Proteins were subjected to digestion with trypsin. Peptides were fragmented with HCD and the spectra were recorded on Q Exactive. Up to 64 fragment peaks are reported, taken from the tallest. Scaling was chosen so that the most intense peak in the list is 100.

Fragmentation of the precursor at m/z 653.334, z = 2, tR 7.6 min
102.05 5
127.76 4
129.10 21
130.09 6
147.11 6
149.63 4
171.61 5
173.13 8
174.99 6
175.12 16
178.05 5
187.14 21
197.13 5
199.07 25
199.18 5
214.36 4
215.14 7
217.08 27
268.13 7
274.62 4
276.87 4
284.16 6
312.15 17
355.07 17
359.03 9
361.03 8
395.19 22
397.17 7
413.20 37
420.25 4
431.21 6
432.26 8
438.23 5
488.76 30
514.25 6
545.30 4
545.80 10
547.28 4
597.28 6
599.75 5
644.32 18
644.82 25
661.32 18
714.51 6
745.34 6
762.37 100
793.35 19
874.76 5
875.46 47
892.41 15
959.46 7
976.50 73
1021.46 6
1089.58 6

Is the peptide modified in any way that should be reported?
No, nothing to report.

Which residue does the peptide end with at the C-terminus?
The residue is arginine (R).

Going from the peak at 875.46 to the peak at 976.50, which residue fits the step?
Observed 101.04, residue mass 101.05, matched to threonine (T).

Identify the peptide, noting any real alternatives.
ESITITNDKER
ID confidence: confident

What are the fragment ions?
102.05 (a1); 175.12 (y1); 187.14 (int(IT-CO)); 197.13 (int(IT-H2O)); 199.07 (b2-H2O); 215.14 (int(IT)); 217.08 (b2); 312.15 (b3-H2O); 413.20 (b4-H2O); 431.21 (b4); 432.26 (y3); 438.23 (y7++); 488.76 (y8++); 545.30 (y9++); 547.28 (y4); 644.32 (p-H2O++); 644.82 (p-NH3++); 661.32 (y5); 745.34 (y6-NH3); 762.37 (y6); 875.46 (y7); 959.46 (y8-NH3); 976.50 (y8); 1089.58 (y9)